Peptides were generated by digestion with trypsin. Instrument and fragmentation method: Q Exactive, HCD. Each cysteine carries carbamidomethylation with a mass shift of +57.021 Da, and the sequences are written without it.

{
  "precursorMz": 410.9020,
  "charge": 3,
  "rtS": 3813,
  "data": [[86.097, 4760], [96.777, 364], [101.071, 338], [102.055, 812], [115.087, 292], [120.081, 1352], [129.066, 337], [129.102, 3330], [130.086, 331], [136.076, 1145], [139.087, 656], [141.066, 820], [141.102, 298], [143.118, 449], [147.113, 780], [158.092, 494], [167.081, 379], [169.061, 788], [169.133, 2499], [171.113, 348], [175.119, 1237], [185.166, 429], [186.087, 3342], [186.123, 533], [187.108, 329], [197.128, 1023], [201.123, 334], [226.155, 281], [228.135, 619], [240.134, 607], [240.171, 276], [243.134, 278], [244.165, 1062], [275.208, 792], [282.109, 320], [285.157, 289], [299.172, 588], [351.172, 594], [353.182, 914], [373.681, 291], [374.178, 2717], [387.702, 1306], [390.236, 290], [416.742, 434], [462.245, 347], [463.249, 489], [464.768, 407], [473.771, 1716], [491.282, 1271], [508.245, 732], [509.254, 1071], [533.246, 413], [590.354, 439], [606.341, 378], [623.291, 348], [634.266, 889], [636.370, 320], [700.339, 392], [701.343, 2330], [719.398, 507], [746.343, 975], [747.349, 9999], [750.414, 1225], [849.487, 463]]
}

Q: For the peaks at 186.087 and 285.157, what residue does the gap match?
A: gap=99.070; residue=valine (V); residue mass=99.068

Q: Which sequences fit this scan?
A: ANVPVNTYKPK
Confidence in the match: 0.99
Lower-ranked matches: none found

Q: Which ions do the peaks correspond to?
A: {"y1-H2O": 129.102, "y1-NH3": 130.086, "Imm-Y": 136.076, "y1": 147.113, "a2": 158.092, "b2-NH3": 169.061, "b2": 186.087, "y2-H2O": 226.155, "y2": 244.165, "b3": 285.157, "y8-H2O++": 464.768, "y8++": 473.771, "y5": 636.370, "y6": 750.414, "y7": 849.487}

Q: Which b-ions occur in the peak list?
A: b2 and b3.

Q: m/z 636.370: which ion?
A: The peak at m/z 636.370 is the ion y5, which here means the last 5 residues (TYKPK), charge 1+.

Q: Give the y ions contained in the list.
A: y1, y2, y5, y6, y7 and y8.

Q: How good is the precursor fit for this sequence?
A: m/z calculated: 410.8996. Resulting error: +6.0 ppm.